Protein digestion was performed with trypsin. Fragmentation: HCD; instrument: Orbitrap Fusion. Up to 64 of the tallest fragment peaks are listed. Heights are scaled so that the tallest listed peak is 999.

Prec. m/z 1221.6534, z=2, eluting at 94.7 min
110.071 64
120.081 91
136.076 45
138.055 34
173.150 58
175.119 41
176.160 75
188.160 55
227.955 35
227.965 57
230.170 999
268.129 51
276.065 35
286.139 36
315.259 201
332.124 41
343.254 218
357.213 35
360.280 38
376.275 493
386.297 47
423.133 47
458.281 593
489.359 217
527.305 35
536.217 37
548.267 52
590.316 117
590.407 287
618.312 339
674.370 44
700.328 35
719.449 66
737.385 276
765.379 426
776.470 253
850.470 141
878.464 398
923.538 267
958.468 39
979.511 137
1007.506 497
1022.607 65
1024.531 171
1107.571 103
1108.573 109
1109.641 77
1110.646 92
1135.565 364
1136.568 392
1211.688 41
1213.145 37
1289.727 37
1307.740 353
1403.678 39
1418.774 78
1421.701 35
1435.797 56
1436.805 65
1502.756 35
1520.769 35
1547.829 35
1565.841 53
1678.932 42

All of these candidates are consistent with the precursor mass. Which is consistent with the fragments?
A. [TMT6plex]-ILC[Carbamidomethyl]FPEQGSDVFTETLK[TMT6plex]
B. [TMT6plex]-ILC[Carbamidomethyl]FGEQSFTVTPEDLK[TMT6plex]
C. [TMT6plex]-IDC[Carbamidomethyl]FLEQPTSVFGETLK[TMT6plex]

Choice C ([TMT6plex]-IDC[Carbamidomethyl]FLEQPTSVFGETLK[TMT6plex]). Per candidate, the matched b and y ions number 5 for A, 3 for B and 17 for C.

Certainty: 0.99
Fragment annotation: 120.081 -> immonium F, 230.170 -> whole tag, 268.129 -> int PTS-18, 276.065 -> int DC[Carbamidomethyl], 286.139 -> int PTS, 315.259 -> a1, 343.254 -> b1, 376.275 -> y1, 423.133 -> int DC[Carbamidomethyl]F, 458.281 -> b2, 489.359 -> y2, 536.217 -> int DC[Carbamidomethyl]FL, 590.316 -> a3, 590.407 -> y3, 618.312 -> b3, 719.449 -> y4, 737.385 -> a4, 765.379 -> b4, 776.470 -> y5, 850.470 -> a5, 878.464 -> b5, 923.538 -> y6, 979.511 -> a6, 1007.506 -> b6, 1022.607 -> y7, 1107.571 -> a7, 1108.573 -> a7 M+1, 1109.641 -> y8, 1110.646 -> y8 M+1, 1135.565 -> b7, 1136.568 -> b7 M+1, 1213.145 -> p-17^2, 1289.727 -> y10-18, 1307.740 -> y10, 1403.678 -> b10-17, 1418.774 -> y11-17, 1435.797 -> y11, 1436.805 -> y11 M+1